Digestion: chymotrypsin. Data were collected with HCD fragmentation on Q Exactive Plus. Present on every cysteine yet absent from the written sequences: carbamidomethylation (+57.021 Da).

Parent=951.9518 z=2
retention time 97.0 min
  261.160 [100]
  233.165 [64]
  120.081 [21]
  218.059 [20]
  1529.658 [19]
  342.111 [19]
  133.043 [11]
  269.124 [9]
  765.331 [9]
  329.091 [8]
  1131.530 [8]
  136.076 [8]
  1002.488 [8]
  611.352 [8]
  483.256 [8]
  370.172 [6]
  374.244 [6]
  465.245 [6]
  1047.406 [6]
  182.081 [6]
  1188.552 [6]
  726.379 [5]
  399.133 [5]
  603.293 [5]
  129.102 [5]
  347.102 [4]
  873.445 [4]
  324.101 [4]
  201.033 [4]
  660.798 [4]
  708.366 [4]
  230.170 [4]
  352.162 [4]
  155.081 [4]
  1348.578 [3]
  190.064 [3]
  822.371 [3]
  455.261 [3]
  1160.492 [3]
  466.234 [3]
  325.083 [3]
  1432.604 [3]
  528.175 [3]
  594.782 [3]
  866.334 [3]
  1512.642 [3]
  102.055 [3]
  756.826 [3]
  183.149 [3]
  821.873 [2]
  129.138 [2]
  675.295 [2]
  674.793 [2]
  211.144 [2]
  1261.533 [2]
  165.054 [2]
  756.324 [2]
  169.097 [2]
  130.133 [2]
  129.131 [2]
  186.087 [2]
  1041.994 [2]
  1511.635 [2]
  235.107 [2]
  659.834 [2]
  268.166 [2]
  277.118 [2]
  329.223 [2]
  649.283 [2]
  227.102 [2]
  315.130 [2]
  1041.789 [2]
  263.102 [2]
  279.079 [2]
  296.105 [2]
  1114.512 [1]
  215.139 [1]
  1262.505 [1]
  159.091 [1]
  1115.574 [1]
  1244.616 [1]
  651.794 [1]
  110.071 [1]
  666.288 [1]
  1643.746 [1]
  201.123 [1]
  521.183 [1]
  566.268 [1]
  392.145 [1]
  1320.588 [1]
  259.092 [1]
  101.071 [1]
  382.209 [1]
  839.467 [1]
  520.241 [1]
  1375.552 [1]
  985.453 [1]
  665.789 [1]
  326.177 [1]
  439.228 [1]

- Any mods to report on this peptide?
  No, none to report.

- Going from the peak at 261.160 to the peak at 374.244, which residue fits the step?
  Here the gap is 113.084, a match for leucine or isoleucine (L/I) with its residue mass of 113.084.

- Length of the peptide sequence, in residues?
  16 residues long.

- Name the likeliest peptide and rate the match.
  {"IFLPGNTLKDFEEGCY": "99%"}

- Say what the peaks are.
  immonium E: 102.06
immonium F: 120.08
immonium C(cam): 133.04
immonium Y: 136.08
internal-PG: 155.08
y1: 182.08
internal-LP-CO: 183.15
internal-GC-CO: 190.06
internal-LP: 211.14
internal-TL: 215.14
internal-GC: 218.06
a2: 233.17
internal-DF-CO: 235.11
internal-EE: 259.09
b2: 261.16
internal-DF: 263.10
internal-LPG: 268.17
internal-PGN: 269.12
internal-FE: 277.12
y2-H2O: 324.10
internal-EGC-H2O: 329.09
y2: 342.11
internal-EGC: 347.10
internal-PGNT: 370.17
b3: 374.24
internal-LPGN: 382.21
internal-DFE: 392.15
y3: 399.13
internal-PGNTL: 483.26
internal-KDFE: 520.24
y4: 528.18
internal-PGNTLK: 611.35
b7-NH3: 726.38
y13-H2O++: 756.32
y13-H2O++ isotope: 756.83
y13++: 765.33
y14++: 821.87
y14++ isotope: 822.37
b8-NH3: 839.47
y8: 1047.41
y9: 1160.49
y10: 1261.53
y12: 1432.60
y13-H2O: 1511.64
y13-NH3: 1512.64
y13: 1529.66